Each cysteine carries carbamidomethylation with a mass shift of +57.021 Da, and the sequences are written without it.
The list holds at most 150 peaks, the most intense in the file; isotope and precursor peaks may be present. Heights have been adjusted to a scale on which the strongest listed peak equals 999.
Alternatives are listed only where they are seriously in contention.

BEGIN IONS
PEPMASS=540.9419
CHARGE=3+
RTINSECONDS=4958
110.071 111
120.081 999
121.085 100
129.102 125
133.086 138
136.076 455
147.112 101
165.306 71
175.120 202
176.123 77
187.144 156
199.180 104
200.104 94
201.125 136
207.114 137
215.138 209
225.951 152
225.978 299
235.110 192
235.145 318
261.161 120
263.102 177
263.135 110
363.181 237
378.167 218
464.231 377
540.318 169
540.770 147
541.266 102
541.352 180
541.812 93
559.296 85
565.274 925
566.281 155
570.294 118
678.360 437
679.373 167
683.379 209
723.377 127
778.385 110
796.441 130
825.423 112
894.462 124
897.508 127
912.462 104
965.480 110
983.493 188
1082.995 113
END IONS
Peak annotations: [(175.120, "y1"), (363.181, "y3"), (464.231, "y4"), (565.274, "y5"), (678.360, "y6"), (825.423, "y7"), (912.462, "y8"), (983.493, "y9"), (263.135, "b2"), (378.167, "b3"), (894.462, "y8-H2O"), (965.480, "y9-H2O"), (778.385, "b7-H2O"), (235.145, "a2"), (187.144, "internal LT-CO"), (215.138, "internal LT"), (261.161, "internal FL"), (263.102, "internal DF"), (120.081, "Imm-F"), (136.076, "Imm-Y"), (121.085, "Imm-F iso1"), (566.281, "y5 iso1")]
Sequence: VYDFLASFLTTGMR
Confidence: 0.99
Modifications: none; Formula: C75H113N17O21S; Calculated monoisotopic mass: 1619.8018 Da; Mass error: +1.3 ppm; Matched intensity: 63%; Cleavages seen: 10 of 13; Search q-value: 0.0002; Order not shown by the fragments: V1-Y2, F4-L5, G12-M13

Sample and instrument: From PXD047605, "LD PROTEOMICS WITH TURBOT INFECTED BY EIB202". organism=Scophthalmus maximus. Conditions of this sample: material: liver lipid droplets; time: 48 hours post-injection; treatment: PBS injection (control). Digested with trypsin. The instrument was Q Exactive HF, and the fragmentation method was HCD.